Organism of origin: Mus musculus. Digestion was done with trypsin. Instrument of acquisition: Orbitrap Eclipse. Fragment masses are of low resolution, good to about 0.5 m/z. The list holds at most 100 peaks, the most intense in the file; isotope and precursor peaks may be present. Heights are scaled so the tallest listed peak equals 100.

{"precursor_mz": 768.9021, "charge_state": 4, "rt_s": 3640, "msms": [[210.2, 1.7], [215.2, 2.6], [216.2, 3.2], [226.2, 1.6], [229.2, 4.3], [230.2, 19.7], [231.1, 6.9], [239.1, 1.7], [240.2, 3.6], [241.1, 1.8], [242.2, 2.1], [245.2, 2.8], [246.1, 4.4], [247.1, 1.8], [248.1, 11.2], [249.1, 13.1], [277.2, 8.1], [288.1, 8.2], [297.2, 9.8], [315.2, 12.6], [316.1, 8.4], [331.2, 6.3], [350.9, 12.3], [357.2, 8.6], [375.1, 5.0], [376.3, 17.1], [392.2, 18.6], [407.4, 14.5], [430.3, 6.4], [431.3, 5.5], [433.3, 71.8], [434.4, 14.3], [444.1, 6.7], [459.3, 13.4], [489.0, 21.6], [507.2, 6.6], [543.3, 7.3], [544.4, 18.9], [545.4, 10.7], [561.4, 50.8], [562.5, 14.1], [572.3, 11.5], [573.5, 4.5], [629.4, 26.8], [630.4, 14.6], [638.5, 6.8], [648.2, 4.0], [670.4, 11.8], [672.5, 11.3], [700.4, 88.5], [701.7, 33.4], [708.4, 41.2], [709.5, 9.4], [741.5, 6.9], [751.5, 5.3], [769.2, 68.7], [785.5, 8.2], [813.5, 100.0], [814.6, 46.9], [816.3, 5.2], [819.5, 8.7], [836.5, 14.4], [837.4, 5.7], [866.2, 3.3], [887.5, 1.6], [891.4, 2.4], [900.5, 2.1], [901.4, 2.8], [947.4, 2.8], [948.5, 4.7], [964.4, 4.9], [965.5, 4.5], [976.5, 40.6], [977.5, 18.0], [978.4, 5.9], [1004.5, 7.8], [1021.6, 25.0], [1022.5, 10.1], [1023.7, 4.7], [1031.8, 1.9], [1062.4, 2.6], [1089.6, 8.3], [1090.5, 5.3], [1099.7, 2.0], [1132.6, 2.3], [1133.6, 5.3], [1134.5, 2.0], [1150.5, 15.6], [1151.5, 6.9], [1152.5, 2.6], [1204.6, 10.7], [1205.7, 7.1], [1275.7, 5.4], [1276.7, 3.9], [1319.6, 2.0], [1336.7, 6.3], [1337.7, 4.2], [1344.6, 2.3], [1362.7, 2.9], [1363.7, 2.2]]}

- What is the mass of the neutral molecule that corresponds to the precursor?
  3071.579 Da, the result of (m/z minus 1.00728) times 4.

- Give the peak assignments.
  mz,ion
230.2,b2++
315.2,b4++
331.2,b1
350.9,b5++
376.3,y1
407.4,b6++
433.3,y2
434.4,y2 isotope
459.3,b2
489.0,b7++
543.3,y3-H2O
544.4,a3 or y3-NH3
561.4,y3
562.5,y3 isotope
572.3,b3
573.5,b3 isotope
629.4,b4
630.4,b4 isotope
672.5,a5
700.4,b5
708.4,y4
709.5,y4 isotope
785.5,a6
813.5,b6
814.6,b6 isotope
819.5,y5-NH3
836.5,y5
837.4,y5 isotope
976.5,b7
977.5,b7 isotope
1004.5,y7-NH3
1021.6,y7
1022.5,y7 isotope
1089.6,b8
1090.5,b8 isotope
1132.6,y8-H2O
1133.6,y8-NH3
1134.5,y8-NH3 isotope
1150.5,y8
1151.5,y8 isotope
1204.6,b9
1205.7,b9 isotope
1275.7,b10
1276.7,b10 isotope
1336.7,y9
1337.7,y9 isotope

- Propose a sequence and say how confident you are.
  (tmt)-TQLGAIYIDASC(cam)LTWEGQQFQGK(tmt) - near certain, 99%